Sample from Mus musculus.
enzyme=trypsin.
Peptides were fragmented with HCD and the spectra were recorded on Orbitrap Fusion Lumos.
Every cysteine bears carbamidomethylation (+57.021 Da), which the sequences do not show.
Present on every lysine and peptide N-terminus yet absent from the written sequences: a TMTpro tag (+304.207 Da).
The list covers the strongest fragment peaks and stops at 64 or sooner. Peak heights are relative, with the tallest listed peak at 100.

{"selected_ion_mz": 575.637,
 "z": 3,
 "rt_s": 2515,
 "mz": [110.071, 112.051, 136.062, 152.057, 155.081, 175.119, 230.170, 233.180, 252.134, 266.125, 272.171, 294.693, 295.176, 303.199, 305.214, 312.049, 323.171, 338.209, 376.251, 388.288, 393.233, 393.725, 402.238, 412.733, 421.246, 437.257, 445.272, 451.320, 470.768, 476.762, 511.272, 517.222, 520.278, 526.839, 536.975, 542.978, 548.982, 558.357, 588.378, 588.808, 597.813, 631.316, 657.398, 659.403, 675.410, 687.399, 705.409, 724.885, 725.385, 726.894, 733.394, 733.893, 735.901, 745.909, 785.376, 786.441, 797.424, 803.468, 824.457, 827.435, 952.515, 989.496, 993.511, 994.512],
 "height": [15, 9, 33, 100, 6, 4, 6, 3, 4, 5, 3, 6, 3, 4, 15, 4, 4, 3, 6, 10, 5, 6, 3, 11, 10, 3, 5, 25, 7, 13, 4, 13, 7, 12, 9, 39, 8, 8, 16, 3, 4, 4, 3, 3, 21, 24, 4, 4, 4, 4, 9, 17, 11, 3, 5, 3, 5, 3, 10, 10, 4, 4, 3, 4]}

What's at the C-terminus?
K = lysine.

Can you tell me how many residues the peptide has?
Its length is 9 residues.

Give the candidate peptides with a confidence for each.
AS[Phospho]LEHQSHK (99%)

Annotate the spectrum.
542.98: p-98(3+) | 451.32: y1 | 687.40: b4-98 | 675.41: y3 | 588.38: y2 | 305.21: whole tag | 110.07: imm H | 476.76: b6-98(2+) | 412.73: b5-98(2+) | 824.46: b5-98 | 558.36: b3-98 | 520.28: b7-98(2+) | 470.77: y5(2+) | 393.73: y4-17(2+) | 294.69: y2(2+) | 376.25: b1 | 785.38: b4 | 393.23: y4-18(2+) | 266.13: int. HQ | 445.27: b2-98 | 952.52: b6-98 | 786.44: y4-17 | 402.24: y4(2+) | 588.81: b8-98(2+) | 657.40: y3-18 | 803.47: y4 | 338.21: y3(2+)

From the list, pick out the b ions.
b1 and b4.

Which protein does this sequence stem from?
Osteopontin (Spp1, P10923), residues 249 to 257.